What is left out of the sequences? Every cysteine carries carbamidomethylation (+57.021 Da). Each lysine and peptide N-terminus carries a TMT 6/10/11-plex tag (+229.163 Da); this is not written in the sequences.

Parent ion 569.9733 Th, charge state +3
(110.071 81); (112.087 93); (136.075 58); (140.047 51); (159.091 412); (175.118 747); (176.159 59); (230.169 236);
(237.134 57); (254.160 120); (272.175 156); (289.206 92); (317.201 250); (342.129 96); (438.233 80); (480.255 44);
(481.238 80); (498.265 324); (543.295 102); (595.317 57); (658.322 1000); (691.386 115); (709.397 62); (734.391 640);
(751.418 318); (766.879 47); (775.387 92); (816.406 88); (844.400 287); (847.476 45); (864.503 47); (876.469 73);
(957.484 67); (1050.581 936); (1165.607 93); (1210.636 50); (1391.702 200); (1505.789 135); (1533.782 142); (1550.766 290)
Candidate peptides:
- SPEDWIPRPPER (99%)
PTMs: only the fixed ones; Chemical formula: C74[13C]4H119N20[15N]O22; Calculated mass: 1706.8943 Da; Error: +2.2 ppm; Protein match: Lissencephaly-1 homolog (v1g242515, A7S338); Location: 88-99; Protein's organism: Nematostella vectensis; Precursor neutral mass: 1706.898 Da; Residues whose order the peaks leave open: P2-E3, P7-R8, P9-E11
Peak assignments:
(110.071 81) ?; (112.087 93) imm. R-NH3; (136.075 58) ?; (140.047 51) ?; (159.091 412) imm. W; (175.118 747) y1+; (176.159 59) ?; (230.169 236) tag ion;
(237.134 57) ?; (254.160 120) int(PR); (272.175 156) ?; (289.206 92) a1+; (317.201 250) b1+; (342.129 96) int(PED); (438.233 80) ?; (480.255 44) y4-H2O+;
(481.238 80) y4-NH3+; (498.265 324) y4+; (543.295 102) b3+; (595.317 57) ?; (658.322 1000) b4+; (691.386 115) ?; (709.397 62) ?; (734.391 640) y6-NH3+;
(751.418 318) y6+; (766.879 47) ?; (775.387 92) ?; (816.406 88) a5+; (844.400 287) b5+; (847.476 45) y7-NH3+; (864.503 47) y7+; (876.469 73) ?;
(957.484 67) b6+; (1050.581 936) y8+; (1165.607 93) y9+; (1210.636 50) b8+; (1391.702 200) y11+; (1505.789 135) a11+; (1533.782 142) b11+; (1550.766 290) ?

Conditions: Species sampled: Nematostella vectensis. Recorded for this sample: material: decellularized mesoglea (extracellular matrix). The digesting enzyme was trypsin. Instrument for these spectra: Q Exactive.